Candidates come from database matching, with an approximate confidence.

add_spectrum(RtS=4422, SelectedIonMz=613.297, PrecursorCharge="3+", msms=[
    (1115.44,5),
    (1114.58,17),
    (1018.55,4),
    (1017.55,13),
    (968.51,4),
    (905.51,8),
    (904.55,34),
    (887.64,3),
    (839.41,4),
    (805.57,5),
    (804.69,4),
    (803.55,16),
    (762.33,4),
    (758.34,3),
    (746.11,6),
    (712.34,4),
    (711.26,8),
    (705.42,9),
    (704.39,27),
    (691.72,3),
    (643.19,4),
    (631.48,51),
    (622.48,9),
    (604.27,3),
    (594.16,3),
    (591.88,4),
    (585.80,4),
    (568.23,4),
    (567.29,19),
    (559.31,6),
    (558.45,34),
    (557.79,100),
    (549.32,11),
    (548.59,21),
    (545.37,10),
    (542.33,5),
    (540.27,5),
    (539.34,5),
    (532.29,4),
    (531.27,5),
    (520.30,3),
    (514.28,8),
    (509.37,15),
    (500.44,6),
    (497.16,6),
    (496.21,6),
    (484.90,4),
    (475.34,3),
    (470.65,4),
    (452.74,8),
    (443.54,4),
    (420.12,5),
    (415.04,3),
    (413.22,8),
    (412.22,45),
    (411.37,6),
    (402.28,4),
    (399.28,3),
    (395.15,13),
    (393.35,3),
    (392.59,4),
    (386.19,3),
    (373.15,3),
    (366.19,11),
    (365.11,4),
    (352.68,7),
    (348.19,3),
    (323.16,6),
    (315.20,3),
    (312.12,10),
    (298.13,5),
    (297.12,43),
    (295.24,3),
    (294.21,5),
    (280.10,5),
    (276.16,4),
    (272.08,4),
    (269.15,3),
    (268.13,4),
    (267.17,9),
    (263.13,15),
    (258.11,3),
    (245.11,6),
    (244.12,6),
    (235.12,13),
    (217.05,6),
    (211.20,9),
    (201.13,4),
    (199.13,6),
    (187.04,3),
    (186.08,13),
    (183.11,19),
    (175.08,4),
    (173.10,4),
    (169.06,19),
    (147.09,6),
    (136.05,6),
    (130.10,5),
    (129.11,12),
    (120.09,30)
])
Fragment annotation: 557.79 = y_9²⁺, 631.48 = y_10²⁺, 412.22 = b_4-H2O, 297.12 = b_3-H2O, 904.55 = y_7, 120.09 = F immonium, 704.39 = y_5, 169.06 = b_2-H2O, 567.29 = y_4, 1114.58 = y_9, 803.55 = y_6, 509.37 = y_8²⁺ or b_9-H2O²⁺, 1017.55 = y_8, 129.11 = y_1-H2O, 705.42 = y_5+i, 622.48 = y_10-H2O²⁺, 452.74 = y_7²⁺, 413.22 = b_4-H2O+i, 905.51 = y_7+i, 147.09 = y_1, 136.05 = Y immonium, 1115.44 = y_9+i, 804.69 = y_6+i, 276.16 = y_2, 1018.55 = y_8+i, 568.23 = y_4+i, 315.20 = b_3, 386.19 = y_3-H2O
Likeliest peptide: EGQDFFPLTVHYQEK - 99%
Formula: C85H120N20O26 | Calculated mass: 1836.8683 Da | Backbone bonds with an ion: 10 of 14 | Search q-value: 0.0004

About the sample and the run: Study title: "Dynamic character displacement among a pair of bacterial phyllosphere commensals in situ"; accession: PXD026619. Species in the dataset: Rhizobium sp. Leaf68 and Sphingomonas sp. Leaf257. Protease used: trypsin. Instrument: Orbitrap Fusion (fragmentation by HCD). MS2 resolution: low (0.5 m/z tolerance).